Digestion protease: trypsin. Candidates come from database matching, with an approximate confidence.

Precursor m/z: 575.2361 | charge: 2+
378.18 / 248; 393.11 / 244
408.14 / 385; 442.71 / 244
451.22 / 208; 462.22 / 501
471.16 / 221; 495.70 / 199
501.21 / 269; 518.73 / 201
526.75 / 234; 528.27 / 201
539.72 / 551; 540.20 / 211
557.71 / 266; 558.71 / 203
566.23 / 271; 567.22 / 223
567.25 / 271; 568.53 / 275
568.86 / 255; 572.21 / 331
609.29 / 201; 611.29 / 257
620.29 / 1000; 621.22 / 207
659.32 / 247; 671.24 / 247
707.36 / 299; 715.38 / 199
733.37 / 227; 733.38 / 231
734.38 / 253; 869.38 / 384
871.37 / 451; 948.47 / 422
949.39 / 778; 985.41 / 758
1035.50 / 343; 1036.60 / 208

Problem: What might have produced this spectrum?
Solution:
1) AEY[Phospho]NLTAC[Carbamidomethyl]K - 95%

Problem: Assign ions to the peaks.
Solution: 378.18 -> y3, 539.72 -> y8^2, 566.23 -> precursor-18^2, 671.24 -> b5, 949.39 -> y7

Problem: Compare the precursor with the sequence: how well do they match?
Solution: Theory gives m/z 575.2359; the error is then +0.3 ppm.

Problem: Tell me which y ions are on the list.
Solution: y3, y7 and y8.